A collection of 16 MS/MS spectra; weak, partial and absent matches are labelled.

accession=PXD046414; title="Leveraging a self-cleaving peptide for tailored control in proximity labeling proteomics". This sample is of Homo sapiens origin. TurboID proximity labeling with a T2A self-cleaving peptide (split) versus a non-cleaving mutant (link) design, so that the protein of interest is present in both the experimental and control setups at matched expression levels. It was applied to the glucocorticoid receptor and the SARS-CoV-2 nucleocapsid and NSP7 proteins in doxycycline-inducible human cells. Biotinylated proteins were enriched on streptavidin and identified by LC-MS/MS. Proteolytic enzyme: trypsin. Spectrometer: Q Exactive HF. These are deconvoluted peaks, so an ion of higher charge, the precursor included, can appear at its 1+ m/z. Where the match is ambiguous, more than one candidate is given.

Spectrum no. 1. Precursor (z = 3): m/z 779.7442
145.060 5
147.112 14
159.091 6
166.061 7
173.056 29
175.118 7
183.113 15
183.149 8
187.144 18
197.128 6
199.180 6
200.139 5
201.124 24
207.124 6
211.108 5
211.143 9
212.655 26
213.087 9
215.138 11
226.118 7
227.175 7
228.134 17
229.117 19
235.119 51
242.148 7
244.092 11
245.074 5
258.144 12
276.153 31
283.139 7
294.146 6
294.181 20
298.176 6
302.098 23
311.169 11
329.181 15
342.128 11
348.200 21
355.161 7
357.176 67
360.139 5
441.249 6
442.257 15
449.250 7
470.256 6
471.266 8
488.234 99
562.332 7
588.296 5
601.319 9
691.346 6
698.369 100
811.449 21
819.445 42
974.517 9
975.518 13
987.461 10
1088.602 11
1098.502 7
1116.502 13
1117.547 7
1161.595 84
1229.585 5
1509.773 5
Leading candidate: GDEVTITLPHIPGSTPPMTVFK (90%)
Modifications: none; Intensity explained: 23%; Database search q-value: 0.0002; From protein: ELL-associated factor 1 (EAF1, Q96JC9)
Ion assignments:
145.06,a2
147.11,y1
173.06,b2
197.13,y3 2+
294.18,y2
302.10,b3
348.20,internal LPH
449.25,internal TLPH
819.45,y7
1161.60,y11

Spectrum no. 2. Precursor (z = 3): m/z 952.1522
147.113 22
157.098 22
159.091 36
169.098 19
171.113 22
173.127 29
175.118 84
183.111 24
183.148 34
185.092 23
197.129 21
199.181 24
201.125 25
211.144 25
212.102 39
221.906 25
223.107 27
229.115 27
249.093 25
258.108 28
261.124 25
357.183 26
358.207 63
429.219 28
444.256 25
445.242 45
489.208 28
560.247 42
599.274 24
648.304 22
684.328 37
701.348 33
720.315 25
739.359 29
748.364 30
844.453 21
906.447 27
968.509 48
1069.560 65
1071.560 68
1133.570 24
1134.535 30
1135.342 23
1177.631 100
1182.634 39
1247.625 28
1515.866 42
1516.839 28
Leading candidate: SYTHAKPPYSYISLITM[Oxidation]AIQQSPNK (90%)
Modifications: oxidation on M17; Intensity explained: 32%; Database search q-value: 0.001; From protein: Hepatocyte nuclear factor 3-beta (FOXA2, Q9Y261)
Ion assignments:
147.11,y1
223.11,a2
358.21,y3
445.24,y4
489.21,b4
560.25,b5
648.30,b11 2+
684.33,y6-NH3
701.35,y6
739.36,b13-H2O 2+
748.36,b13 2+
968.51,y9-CH4SO
1069.56,y10-CH4SO
1133.57,y10

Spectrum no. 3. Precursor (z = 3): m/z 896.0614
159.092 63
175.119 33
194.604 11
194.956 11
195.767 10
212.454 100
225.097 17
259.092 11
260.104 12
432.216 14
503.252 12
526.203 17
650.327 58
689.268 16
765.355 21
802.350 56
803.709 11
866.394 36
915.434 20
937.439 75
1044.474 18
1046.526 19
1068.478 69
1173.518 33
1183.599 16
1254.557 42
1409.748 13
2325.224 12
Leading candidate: SHWDYLLEEMQWMATDFAQER (99%)
Modifications: none; Intensity explained: 75%; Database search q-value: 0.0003; From protein: E1A-binding protein p400 (EP400, Q96L91)
Ion assignments:
159.09,imm W
175.12,y1
225.10,b2
259.09,internal EE
260.10,internal MQ
432.22,y3
503.25,y4
526.20,b4
650.33,y5
689.27,b5
765.36,y6
802.35,b6
866.39,y7
915.43,b7
937.44,y8
1044.47,b8
1068.48,y9
1173.52,b9
1254.56,y10

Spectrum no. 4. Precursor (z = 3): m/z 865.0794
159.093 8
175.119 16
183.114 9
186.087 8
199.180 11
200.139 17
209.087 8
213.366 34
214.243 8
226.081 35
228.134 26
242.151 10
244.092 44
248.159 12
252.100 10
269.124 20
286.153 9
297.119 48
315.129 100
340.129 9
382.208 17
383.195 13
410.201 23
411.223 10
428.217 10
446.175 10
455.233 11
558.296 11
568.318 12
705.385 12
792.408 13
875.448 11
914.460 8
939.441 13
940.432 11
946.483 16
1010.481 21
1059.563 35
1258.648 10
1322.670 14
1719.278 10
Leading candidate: ENALVQMADGNQAQLAM[Oxidation]SHLNGHK (90%)
Modifications: oxidation on M17; Intensity explained: 65%; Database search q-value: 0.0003; From protein: Polypyrimidine tract-binding protein 1 (PTBP1, P26599)
Ion assignments:
186.09,internal NA
200.14,internal VQ-CO
226.08,b2-H2O
228.13,internal VQ
242.15,internal QL
244.09,b2
297.12,b3-H2O
315.13,b3
410.20,b4-H2O
428.22,b4
455.23,y4
568.32,y5
705.39,y6
792.41,y7
875.45,y8-CH4SO
939.44,y8
946.48,y9-CH4SO
1010.48,y9
1059.56,y10-CH4SO
1322.67,y12

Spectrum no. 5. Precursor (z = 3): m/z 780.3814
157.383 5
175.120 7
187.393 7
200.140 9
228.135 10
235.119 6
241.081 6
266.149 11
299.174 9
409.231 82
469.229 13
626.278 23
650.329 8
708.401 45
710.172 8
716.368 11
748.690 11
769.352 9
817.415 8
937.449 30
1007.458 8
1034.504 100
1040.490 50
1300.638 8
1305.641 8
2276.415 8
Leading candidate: NLAPHHASPDPPAPPASASDPHR (90%)
Modifications: none; Intensity explained: 70%; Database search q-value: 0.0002; From protein: Nuclear receptor corepressor 2 (NCOR2, Q9Y618)
Ion assignments:
175.12,y1
200.14,a2
228.14,b2
235.12,internal PH
266.15,internal PPA
299.17,b3
409.23,y3
469.23,y9 2+
650.33,y13 2+
769.35,y7
937.45,y9
1034.50,y10
1040.49,b10
1305.64,b13

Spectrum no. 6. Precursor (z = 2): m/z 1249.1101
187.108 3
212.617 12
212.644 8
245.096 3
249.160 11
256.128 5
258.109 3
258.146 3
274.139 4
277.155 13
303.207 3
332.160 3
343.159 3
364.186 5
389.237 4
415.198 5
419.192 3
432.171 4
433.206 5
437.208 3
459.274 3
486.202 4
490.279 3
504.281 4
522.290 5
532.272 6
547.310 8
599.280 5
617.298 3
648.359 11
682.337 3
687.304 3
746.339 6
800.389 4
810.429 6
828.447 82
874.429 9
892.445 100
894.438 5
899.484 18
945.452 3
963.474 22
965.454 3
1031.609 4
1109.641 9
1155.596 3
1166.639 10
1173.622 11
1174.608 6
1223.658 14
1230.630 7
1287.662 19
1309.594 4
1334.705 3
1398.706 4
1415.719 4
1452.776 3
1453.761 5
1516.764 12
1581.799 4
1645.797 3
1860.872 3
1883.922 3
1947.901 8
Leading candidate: YLSSVSSQETQGGPLAPM[Oxidation]TGTIEK (99%)
Modifications: oxidation on M18; Intensity explained: 79%; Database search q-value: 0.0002; From protein: Methylcrotonoyl-CoA carboxylase subunit alpha, mitochondrial (MCCC1, Q96RQ3)
Ion assignments:
187.11,internal SV
245.10,internal PM[Oxidation]
249.16,a2
256.13,internal SSV-H2O
258.11,internal QE
258.15,y2-H2O
274.14,internal SSV
277.16,b2
364.19,b3
389.24,y3
432.17,internal SSQE
433.21,b4-H2O
490.28,y4
532.27,b5-H2O
547.31,y5
617.30,internal PM[Oxidation]TGTI
648.36,y6
828.45,y8-CH4SO
874.43,y8-H2O
892.45,y8
899.48,y9-CH4SO
945.45,y9-H2O
963.47,y9
965.45,y19-H2O 2+
1155.60,y11-H2O
1166.64,y12-CH4SO
1173.62,y11
1223.66,y13-CH4SO
1230.63,y12
1287.66,y13
1398.71,y14-NH3
1415.72,y14
1516.76,y15
1581.80,y16-CH4SO
1645.80,y16
1860.87,y18
1883.92,y19-CH4SO
1947.90,y19

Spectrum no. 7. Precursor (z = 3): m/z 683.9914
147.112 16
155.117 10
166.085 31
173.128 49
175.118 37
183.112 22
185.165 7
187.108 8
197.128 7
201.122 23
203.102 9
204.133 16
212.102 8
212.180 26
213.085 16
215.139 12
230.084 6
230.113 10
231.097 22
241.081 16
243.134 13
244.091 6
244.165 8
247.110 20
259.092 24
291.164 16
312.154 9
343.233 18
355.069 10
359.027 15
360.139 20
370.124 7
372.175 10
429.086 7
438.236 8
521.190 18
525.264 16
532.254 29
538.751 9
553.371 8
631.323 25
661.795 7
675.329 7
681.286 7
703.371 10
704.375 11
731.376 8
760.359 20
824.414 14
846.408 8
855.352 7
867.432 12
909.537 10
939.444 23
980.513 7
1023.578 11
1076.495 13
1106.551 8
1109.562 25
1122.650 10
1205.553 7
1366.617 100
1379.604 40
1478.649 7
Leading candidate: VTEEIVSSEHDEGLSFSGK (99%)
Modifications: none; Intensity explained: 32%; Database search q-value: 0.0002; From protein: Protein TASOR 2 (TASOR2, Q5VWN6)
Ion assignments:
147.11,y1
173.13,a2
183.11,b2-H2O
187.11,y2-NH3
201.12,b2
204.13,y2
291.16,y3
312.15,b3-H2O
360.14,internal TEE
372.18,internal EEI
438.24,y4
525.26,y5
538.75,y10 2+
824.41,y8
939.44,y9
1076.50,y10
1205.55,y11
1379.60,y13
1478.65,y14

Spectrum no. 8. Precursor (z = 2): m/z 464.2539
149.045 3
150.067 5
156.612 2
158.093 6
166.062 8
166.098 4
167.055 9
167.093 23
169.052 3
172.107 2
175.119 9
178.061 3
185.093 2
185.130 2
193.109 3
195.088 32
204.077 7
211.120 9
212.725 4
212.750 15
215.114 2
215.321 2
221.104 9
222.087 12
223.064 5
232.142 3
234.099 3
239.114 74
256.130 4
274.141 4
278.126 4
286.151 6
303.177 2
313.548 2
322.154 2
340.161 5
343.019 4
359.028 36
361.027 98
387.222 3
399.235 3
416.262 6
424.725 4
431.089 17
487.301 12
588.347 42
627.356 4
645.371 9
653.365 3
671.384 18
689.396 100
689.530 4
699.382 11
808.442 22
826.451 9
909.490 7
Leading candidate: THTTALAGR (99%)
Modifications: none; Intensity explained: 50%; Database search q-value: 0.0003; From protein: Serine/arginine repetitive matrix protein 2 (SRRM2, Q9UQ35)
Ion assignments:
158.09,y1-NH3
175.12,y1
185.13,internal AL
211.12,a2
215.11,y2-NH3
221.10,b4 2+
232.14,y2
239.11,b2
256.13,internal TTA-H2O
274.14,internal TTA
286.15,y3-NH3
303.18,y3
322.15,b3-H2O
340.16,b3
387.22,internal TTAL
399.24,y4-NH3
416.26,y4
487.30,y5
588.35,y6
671.38,y7-H2O
689.40,y7
808.44,y8-H2O
826.45,y8

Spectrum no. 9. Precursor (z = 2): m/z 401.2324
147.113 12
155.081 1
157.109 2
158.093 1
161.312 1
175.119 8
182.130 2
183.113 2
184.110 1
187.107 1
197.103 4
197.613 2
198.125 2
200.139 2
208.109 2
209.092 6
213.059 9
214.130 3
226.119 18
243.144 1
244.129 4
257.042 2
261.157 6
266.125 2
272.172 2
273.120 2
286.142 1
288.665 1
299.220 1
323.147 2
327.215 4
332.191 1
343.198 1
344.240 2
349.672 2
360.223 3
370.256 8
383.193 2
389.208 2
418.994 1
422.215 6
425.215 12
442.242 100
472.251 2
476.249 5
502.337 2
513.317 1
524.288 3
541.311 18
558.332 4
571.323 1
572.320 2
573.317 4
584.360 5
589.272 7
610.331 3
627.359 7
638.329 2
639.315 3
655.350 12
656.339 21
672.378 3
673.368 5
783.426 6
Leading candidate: RGLDVNK (99%)
Modifications: none; Intensity explained: 54%; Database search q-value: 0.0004; From protein: Coronin-1C (CORO1C, Q9ULV4)
Ion assignments:
147.11,y1
197.10,b2-NH3
214.13,b2
243.14,y2-H2O
244.13,y2-NH3
261.16,y2
286.14,internal GLD
299.22,a3
327.22,b3
343.20,y3-NH3
360.22,y3
425.22,b4-NH3
442.24,b4
513.32,a5
524.29,b5-NH3
541.31,b5
627.36,a6
638.33,b6-NH3
655.35,b6

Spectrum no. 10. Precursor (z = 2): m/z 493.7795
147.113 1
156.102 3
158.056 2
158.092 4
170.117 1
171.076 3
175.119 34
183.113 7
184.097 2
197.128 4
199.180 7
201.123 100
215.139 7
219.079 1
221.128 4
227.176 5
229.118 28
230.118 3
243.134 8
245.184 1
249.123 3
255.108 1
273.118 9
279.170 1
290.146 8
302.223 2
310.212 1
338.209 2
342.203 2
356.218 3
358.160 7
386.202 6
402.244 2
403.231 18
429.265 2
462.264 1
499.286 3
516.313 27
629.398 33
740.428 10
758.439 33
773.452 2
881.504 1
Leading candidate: DLELLLDR (99%)
Modifications: none; Intensity explained: 88%; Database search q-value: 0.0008
Ion assignments:
158.09,y1-NH3
175.12,y1
199.18,internal LL-CO
201.12,a2
215.14,internal LE-CO
227.18,internal LL
229.12,b2
243.13,internal LE
273.12,y2-NH3
290.15,y2
338.21,internal LEL-H2O
342.20,internal LLD
356.22,internal LEL
358.16,b3
386.20,y3-NH3
403.23,y3
499.29,y4-NH3
516.31,y4
629.40,y5
740.43,y6-H2O
758.44,y6

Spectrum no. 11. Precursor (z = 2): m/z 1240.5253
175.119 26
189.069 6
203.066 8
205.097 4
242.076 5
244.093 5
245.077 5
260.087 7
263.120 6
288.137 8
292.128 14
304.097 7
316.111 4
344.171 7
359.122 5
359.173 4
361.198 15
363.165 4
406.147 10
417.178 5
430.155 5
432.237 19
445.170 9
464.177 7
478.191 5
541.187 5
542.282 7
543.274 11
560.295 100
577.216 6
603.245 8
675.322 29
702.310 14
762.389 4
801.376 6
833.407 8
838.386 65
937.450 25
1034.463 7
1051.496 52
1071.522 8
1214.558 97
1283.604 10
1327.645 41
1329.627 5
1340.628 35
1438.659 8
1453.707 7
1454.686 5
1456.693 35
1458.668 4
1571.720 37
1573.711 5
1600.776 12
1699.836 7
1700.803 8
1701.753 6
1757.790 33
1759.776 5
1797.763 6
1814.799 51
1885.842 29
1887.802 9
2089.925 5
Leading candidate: GMDSGFAGGEDEIYNVYDQAWR (99%)
Modifications: none; Intensity explained: 77%; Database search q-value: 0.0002; From protein: SNW domain-containing protein 1 (SNW1, Q13573)
Ion assignments:
175.12,y1
189.07,b2
203.07,internal DS
205.10,internal GF
242.08,internal DSG-H2O
244.09,internal DQ
245.08,internal ED
260.09,internal DSG
292.13,internal SGF
304.10,b3
344.17,y2-NH3
359.12,internal GGED
361.20,y2
363.17,internal SGFA
432.24,y3
478.19,internal YDQA
542.28,y4-H2O
543.27,y4-NH3
560.30,y4
577.22,b6-H2O
675.32,y5
838.39,y6
937.45,y7
1034.46,y8-NH3
1051.50,y8
1214.56,y9
1327.65,y10
1438.66,y11-H2O
1456.69,y11
1571.72,y12
1757.79,y14
1797.76,y15-NH3
1814.80,y15
1885.84,y16
2089.93,y18

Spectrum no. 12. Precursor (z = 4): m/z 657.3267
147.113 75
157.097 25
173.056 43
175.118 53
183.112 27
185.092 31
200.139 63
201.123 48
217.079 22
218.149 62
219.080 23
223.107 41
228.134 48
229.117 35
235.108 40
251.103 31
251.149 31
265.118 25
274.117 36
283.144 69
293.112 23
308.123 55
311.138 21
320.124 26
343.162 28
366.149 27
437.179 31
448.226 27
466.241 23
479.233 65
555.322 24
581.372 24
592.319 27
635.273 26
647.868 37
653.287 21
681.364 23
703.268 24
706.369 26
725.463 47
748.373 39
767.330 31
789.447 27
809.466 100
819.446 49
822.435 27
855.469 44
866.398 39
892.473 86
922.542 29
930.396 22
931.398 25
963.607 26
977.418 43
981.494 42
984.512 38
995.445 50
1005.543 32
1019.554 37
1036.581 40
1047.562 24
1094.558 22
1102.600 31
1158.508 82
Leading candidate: GDFYESEHGINIDLNINNHLIAK (90%)
Modifications: none; Intensity explained: 23%; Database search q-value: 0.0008; From protein: Protein SON (SON, P18583)
Ion assignments:
147.11,y1
173.06,b2
200.14,y2-H2O
201.12,y2-NH3
218.15,y2
320.12,b3
581.37,y5
809.47,y7
922.54,y8
1019.55,y9-NH3
1036.58,y9

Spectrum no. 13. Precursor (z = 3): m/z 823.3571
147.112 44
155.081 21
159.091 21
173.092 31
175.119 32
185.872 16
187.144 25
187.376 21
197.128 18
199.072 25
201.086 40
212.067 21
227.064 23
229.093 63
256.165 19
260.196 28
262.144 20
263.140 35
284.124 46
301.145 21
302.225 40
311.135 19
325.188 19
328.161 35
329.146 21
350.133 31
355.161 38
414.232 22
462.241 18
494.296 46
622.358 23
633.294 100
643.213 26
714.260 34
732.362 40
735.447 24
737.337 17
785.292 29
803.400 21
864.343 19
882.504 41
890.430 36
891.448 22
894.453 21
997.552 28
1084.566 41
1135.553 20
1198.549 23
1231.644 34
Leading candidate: EDDPGEAASMSM[Oxidation]FSDFLQSFLK (55%); else EDDPGEAASM[Oxidation]SMFSDFLQSFLK (45%)
From protein: Nuclear pore complex protein Nup107 (NUP107, P57740)
Ion assignments (first sequence):
147.11,y1
227.06,b2-H2O
260.20,y2
284.12,internal PGE
329.15,internal GEAA
350.13,internal FSD
355.16,internal PGEA
494.30,y4
622.36,y5
643.21,b6
714.26,b7
735.45,y6
785.29,b8
882.50,y7
997.55,y8
1084.57,y9
1231.64,y10

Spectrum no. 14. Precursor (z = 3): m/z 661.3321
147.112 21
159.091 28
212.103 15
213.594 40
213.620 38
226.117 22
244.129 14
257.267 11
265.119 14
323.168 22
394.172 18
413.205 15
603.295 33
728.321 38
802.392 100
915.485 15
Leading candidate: KDGQPSDPNKLPSVEENK (90%)
Modifications: none; Intensity explained: 54%; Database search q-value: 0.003; From protein: Nuclear receptor coactivator 6 (NCOA6, Q14686)
Ion assignments:
147.11,y1
212.10,internal PN
226.12,b2-H2O
244.13,b2
413.21,internal PSVE
728.32,b7
802.39,y7
915.49,y8

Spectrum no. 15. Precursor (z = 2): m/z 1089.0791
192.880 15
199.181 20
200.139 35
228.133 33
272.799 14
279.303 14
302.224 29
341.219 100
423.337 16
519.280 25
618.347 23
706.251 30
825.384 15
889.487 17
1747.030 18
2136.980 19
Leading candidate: LINLVDWSEAFATVVTAAEK (60%)
Ion assignments:
199.18,a2
200.14,internal IN-CO
228.13,internal IN
341.22,b3
519.28,y5
618.35,y6
889.49,y9

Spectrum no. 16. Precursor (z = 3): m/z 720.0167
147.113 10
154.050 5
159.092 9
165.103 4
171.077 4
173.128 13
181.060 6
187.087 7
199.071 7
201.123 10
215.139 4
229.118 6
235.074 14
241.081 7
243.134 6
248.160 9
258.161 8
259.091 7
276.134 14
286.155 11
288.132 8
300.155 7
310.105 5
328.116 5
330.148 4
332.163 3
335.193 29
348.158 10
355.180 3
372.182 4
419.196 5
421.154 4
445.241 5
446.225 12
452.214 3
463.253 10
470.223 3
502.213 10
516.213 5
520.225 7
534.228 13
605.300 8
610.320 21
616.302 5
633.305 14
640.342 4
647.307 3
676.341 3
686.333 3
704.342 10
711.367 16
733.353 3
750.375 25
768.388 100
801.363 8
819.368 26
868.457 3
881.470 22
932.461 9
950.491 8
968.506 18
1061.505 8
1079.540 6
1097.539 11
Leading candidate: VWSM[Oxidation]LADLEESLGTFQSTK (99%)
Modifications: oxidation on M4; Intensity explained: 84%; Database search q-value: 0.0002; From protein: Pre-mRNA-splicing factor SYF1 (XAB2, Q9HCS7)
Ion assignments:
147.11,y1
159.09,y3-H2O 2+
173.13,internal SL-CO
201.12,internal SL
215.14,internal LE-CO
229.12,internal DL
235.07,internal SM[Oxidation]
241.08,internal EE-H2O
243.13,internal LE
248.16,y2
258.16,a2
259.09,internal EE
276.13,internal FQ
286.16,b2
300.16,internal LAD
330.15,internal SM[Oxidation]L-H2O
332.16,internal M[Oxidation]LA
335.19,y3
348.16,internal SM[Oxidation]L
355.18,b3-H2O
419.20,internal SM[Oxidation]LA
421.15,internal WSM[Oxidation]
445.24,y4-H2O
446.23,y4-NH3
463.25,y4
502.21,b4-H2O
520.23,b4
610.32,y5
633.31,b5
640.34,b6-CH4SO
686.33,b6-H2O
704.34,b6
711.37,y6
750.38,y7-H2O
768.39,y7
801.36,b7-H2O
819.37,b7
868.46,b8-CH4SO
881.47,y8
932.46,b8
950.49,y9-H2O
968.51,y9
1061.51,b9
1079.54,y10-H2O
1097.54,y10